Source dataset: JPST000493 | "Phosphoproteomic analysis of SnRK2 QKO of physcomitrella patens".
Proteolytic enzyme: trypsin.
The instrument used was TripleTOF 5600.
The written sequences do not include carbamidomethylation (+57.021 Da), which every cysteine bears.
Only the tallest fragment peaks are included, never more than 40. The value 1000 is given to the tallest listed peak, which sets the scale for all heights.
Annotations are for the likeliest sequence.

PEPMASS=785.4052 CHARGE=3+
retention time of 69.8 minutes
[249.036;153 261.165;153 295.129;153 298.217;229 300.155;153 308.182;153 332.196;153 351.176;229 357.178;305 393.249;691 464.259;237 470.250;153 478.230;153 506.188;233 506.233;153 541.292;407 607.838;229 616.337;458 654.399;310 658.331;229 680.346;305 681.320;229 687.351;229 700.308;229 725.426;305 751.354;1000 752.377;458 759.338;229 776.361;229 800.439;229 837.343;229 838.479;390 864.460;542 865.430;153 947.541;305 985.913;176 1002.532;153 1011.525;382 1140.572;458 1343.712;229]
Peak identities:
351.18 y(3) +GM[Oxidation]K
464.26 y(4) +L
680.35 y(6) +TD
864.46 y(8) +IA
1011.53 y(9) +F
1140.57 y(10) +E
298.22 b(3) +ALL
541.29 b(5) +QD
654.40 b(6) +I
725.43 b(7) +A
1343.71 b(13)
616.34 y(6)-CH4SO
357.18 internal LQD
Putative peptide: ALLQDIAIM[Oxidation]TGAEFIATDLGM[Oxidation]K
Confidence: good
Modifications: oxidation on M9 and oxidation on M21
Bonds covered: 10 of 21
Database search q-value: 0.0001
Observed mass: 2353.194 Da
Residues the ladder does not order: A1-L3, Q4-D5, I8-A12, I15-A16, T17-D18, G20-K22